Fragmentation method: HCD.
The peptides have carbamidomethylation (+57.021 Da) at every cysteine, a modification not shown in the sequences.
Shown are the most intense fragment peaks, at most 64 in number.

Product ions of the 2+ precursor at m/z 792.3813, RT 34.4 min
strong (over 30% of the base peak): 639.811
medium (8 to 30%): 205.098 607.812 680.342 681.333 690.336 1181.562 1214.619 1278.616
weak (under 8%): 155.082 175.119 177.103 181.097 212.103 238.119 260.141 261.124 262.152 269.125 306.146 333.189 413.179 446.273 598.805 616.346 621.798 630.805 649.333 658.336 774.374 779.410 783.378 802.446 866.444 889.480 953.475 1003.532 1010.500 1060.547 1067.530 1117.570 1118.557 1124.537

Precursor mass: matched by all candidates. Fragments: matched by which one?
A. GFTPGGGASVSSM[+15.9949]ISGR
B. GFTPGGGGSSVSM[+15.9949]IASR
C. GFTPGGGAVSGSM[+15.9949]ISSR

Best fit: B
Matching the b and y ions to the spectrum gives 10 for A, 16 for B and 11 for C.

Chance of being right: 99%
Assignments:
- y14²⁺, 639.811
- y14-CH4SO²⁺, 607.812
- y14, 1278.616
- y15²⁺, 690.336
- y13, 1181.562
- y6, 680.342
- y15-H2O²⁺, 681.333
- y14-CH4SO, 1214.619
- b2, 205.098
- y14-H2O²⁺, 630.805
- b3, 306.146
- y12, 1124.537
- a2, 177.103
- y8, 866.444
- y3, 333.189
- y10, 1010.500
- y15-CH4SO²⁺, 658.336
- prec-H2O²⁺, 783.378
- y13-CH4SO, 1117.570
- y12-CH4SO, 1060.547
- y9, 953.475
- y6-CH4SO, 616.346
- y7, 779.410
- y2, 262.152
- y4, 446.273
- y8-CH4SO, 802.446
- int PGG, 212.103
- int PG, 155.082
- int PGGG, 269.125
- y1, 175.119
- int PGGGGS, 413.179
- y9-CH4SO, 889.480